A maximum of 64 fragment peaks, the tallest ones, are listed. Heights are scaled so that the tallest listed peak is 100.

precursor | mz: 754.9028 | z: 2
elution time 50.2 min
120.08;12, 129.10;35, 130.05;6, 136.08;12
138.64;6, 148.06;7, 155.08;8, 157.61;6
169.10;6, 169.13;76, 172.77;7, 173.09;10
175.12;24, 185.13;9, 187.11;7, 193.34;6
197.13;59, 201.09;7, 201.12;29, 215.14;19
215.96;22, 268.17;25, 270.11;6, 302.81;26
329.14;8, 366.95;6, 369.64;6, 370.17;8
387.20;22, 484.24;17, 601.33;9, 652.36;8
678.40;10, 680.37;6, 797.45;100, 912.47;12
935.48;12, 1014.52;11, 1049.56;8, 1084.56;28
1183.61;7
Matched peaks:
175.12: y1 +R
387.20: y3 +PD
601.33: y5 +TL
797.45: y7 +PV
912.47: y8 +D
1084.56: y10 +AT
1183.61: y11 +V
370.17: y3-NH3
201.12: a2
268.17: internal PVA
484.24: internal PVATD
Match: DIPVATDPVTLPDR
ID confidence: 99%
Molecular formula: C66H109N17O23; Calculated mass: 1507.7882 Da; Error: +1.9 ppm; Explained intensity: 40%; Bonds covered: 7 of 13; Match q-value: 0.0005; Peptide ends: one end was not made by the enzyme; Stretches of unproven order: D1-P3, A5-T6, P8-V9, T10-L11, P12-D13

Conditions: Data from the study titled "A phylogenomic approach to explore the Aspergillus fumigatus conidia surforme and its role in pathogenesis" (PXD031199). The sample: material: conidial surface peptides (trypsin shaving); medium: potato dextrose agar. The peptides come from proteins digested with trypsin. Spectrometer: Q Exactive HF.